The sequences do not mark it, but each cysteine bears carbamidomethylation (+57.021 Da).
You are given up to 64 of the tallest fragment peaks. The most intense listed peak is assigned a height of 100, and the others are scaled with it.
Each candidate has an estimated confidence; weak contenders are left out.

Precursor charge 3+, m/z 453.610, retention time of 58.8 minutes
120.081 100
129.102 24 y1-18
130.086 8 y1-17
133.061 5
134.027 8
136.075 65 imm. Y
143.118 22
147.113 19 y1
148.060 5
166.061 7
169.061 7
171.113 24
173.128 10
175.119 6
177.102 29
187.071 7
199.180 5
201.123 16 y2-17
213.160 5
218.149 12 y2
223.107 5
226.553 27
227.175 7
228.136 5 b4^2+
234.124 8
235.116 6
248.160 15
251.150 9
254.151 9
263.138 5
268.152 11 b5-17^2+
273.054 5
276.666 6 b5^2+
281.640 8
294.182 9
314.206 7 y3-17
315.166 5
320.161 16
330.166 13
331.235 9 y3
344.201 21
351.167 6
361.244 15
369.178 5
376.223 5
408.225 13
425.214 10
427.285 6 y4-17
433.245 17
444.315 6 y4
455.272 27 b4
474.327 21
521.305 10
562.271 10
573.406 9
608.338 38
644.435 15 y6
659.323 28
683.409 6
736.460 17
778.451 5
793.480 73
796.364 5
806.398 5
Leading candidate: LARNPYSILLAK (high, 99%)
Mods: none
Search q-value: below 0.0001
Protein: Alcohol dehydrogenase, class IV (Ferpe_1767, H9UE77)
Taxon: Fervidobacterium pennivorans
Stretches of unproven order: L1-N4, S7-I8

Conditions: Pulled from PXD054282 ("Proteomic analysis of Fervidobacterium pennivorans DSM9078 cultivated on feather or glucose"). Taxon: Fervidobacterium pennivorans DSM 9078. Recorded for this sample: strain: DSM 9078; genome: CP003260. Proteins were digested with trypsin. Measured on Orbitrap Exploris 480.